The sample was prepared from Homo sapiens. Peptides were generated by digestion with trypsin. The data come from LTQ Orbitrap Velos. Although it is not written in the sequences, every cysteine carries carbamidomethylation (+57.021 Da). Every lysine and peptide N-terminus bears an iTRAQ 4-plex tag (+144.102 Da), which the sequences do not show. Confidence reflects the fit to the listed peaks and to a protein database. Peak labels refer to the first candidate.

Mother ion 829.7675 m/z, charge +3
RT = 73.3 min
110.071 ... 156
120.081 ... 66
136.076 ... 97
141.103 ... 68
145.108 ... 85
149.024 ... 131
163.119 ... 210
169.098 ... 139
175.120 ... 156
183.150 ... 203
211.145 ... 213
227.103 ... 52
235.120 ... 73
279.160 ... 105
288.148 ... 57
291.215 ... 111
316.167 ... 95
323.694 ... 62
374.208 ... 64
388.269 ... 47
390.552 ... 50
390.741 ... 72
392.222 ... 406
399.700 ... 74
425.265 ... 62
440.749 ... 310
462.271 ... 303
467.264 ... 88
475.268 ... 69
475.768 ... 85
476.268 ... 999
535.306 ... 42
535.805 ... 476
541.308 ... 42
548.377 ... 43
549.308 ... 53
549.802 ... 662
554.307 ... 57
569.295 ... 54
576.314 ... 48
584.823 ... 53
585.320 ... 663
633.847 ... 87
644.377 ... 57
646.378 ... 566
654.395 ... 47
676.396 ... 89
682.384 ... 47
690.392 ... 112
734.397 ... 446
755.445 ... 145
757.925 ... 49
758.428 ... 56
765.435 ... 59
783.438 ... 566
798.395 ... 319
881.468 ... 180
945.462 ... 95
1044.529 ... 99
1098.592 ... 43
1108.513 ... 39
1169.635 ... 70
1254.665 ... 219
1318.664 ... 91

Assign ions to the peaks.
110.07 imm(H) | 120.08 imm(F) | 136.08 imm(Y) | 141.10 internal-PA-CO | 145.11 whole tag | 169.10 internal-PA | 175.12 y_1 | 183.15 internal-PL-CO | 211.15 internal-PL | 235.12 internal-HP | 316.17 internal-PAF | 323.69 b_3++ | 374.21 internal-PLY | 392.22 b_4++ | 399.70 y_6++ | 425.27 y_3 | 440.75 b_5++ | 467.26 b_6-H2O++ | 476.27 b_6++ | 549.80 b_7++ | 554.31 y_4 | 576.31 b_8-H2O++ | 585.32 b_8++ | 633.85 b_9++ | 646.38 b_3 | 690.39 b_10++ | 734.40 y_6-CH4SO | 755.45 a_4 | 783.44 b_4 | 798.40 y_6 | 881.47 y_7-CH4SO | 945.46 y_7 | 1044.53 y_8-CH4SO | 1098.59 b_7 | 1169.64 b_8 | 1254.67 y_10-CH4SO | 1318.66 y_10

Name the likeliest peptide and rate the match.
NKDHPAFAPLYFPM[+15.9949]ELHR [confident]

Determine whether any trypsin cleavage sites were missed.
1 missed: after K2.

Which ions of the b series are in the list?
b3, b4, b5, b6, b7, b8, b9 and b10.

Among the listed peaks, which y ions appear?
y1, y3, y4, y6, y7 and y10.

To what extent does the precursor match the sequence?
A theoretical m/z of 829.7664 puts the error at +1.4 ppm.